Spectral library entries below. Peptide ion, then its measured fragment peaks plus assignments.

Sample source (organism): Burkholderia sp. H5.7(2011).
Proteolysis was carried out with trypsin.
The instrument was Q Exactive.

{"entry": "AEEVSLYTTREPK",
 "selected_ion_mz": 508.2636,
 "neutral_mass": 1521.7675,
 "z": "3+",
 "ions": [[110.060,5],[129.102,34,"y1-18"],[136.076,20,"imm(Y)"],[147.113,7,"y1"],[155.081,26],[159.077,29],[173.092,100,"a2"],[173.128,23,"int(SL-28)"],[175.119,15],[183.113,13,"int(SL-18)"],[183.150,5],[185.165,5],[186.124,6],[187.071,16],[187.108,4,"y3(2+)"],[201.087,62,"b2"],[201.123,37,"int(SL)"],[211.108,5,"int(EV-18)"],[211.145,5],[212.103,5],[226.155,7,"y2-18"],[229.118,8,"int(EV)"],[241.082,4,"int(EE-18)"],[244.166,39,"y2"],[259.093,9,"int(EE)"],[276.166,7],[298.139,13,"int(EVS-18)"],[303.687,4],[316.151,6,"int(EVS)"],[330.129,12,"b3"],[366.206,5,"y6(2+)"],[383.229,4],[389.251,24],[407.232,9],[411.227,5],[447.737,19,"y7(2+)"],[488.318,8],[504.281,13,"y8(2+)"],[547.795,46,"y9(2+)"],[597.330,21,"y10(2+)"],[602.364,10],[630.357,16,"y5"],[651.309,6],[652.843,13,"y11-18(2+)"],[660.377,7],[661.851,27,"y11(2+)"],[710.381,5],[713.392,4,"y6-18"],[714.383,4,"y6-17"],[716.406,8],[717.369,8,"y12-18(2+)"],[726.372,7,"y12(2+)"],[731.403,50,"y6"],[796.430,6],[813.459,23],[851.427,12],[876.460,4,"y7-18"],[877.449,7,"y7-17"],[894.467,56,"y7"],[950.489,4],[1007.552,11,"y8"],[1023.595,17],[1079.538,8],[1094.583,29,"y9"]]}
Probability correct: 0.99

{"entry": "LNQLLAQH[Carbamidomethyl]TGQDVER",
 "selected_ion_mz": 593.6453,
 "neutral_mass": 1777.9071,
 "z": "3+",
 "ions": [[129.066,13],[129.103,14],[136.076,15],[167.093,27],[169.061,20],[175.119,43,"y1"],[183.113,30],[186.087,39],[197.129,10],[199.181,13],[200.140,14,"a2"],[211.108,23,"b2-17"],[214.155,14],[226.083,9],[228.135,40,"b2"],[243.109,25],[257.124,12],[339.167,22,"b3-17"],[356.193,37,"b3"],[403.231,32,"y3"],[407.229,22],[424.259,11],[487.299,11],[490.730,12,"y8-18(2+)"],[491.232,14,"y8-18(2+) 13C"],[499.737,24,"y8(2+)"],[500.238,37],[512.265,11],[551.373,9],[554.759,11,"y9-18(2+)"],[555.258,21,"y9-17(2+)"],[564.266,12],[565.387,10],[582.268,10],[584.791,14],[590.779,11],[599.286,28,"y10(2+)"],[599.786,54],[616.344,23],[647.323,21],[655.827,40,"y11(2+)"],[656.328,100],[703.339,36,"y6"],[703.867,10],[712.367,17,"y12(2+)"],[712.871,63],[729.446,12],[759.378,10],[767.893,23],[768.387,43],[776.900,23],[804.386,44,"y7"],[825.406,9],[831.448,10],[833.921,17],[844.455,16],[931.484,31],[959.510,31],[998.469,26,"y8"],[999.474,36],[1002.525,43],[1127.515,9],[1197.567,9,"y10"],[1198.565,15]]}
Probability correct: 0.90